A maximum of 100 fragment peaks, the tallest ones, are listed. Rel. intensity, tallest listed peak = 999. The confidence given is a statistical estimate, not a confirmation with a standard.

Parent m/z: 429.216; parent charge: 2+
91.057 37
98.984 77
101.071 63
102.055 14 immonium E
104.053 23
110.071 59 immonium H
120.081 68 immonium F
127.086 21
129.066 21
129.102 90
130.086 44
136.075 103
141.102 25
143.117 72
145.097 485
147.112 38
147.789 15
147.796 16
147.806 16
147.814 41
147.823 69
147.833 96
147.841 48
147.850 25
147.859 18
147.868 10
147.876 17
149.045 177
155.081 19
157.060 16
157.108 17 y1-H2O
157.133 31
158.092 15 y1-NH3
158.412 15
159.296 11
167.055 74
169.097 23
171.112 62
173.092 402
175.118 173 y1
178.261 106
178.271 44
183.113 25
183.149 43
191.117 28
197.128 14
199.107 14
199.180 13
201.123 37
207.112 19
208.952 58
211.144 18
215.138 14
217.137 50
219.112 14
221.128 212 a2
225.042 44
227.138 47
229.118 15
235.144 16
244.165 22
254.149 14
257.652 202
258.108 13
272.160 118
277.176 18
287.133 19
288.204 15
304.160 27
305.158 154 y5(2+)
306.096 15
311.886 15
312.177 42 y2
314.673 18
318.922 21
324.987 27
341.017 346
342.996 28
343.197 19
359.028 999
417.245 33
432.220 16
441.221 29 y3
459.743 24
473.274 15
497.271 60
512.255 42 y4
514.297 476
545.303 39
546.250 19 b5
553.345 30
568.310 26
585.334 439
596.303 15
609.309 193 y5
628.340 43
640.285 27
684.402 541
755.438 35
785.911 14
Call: TFPAEHR
Reliability: moderate, 70%

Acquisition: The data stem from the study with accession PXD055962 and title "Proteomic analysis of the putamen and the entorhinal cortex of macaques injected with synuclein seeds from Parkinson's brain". Sample details: organism: Papio (baboon). The enzyme used for digestion was trypsin. MS instrument: Orbitrap Fusion Lumos | fragmentation: HCD.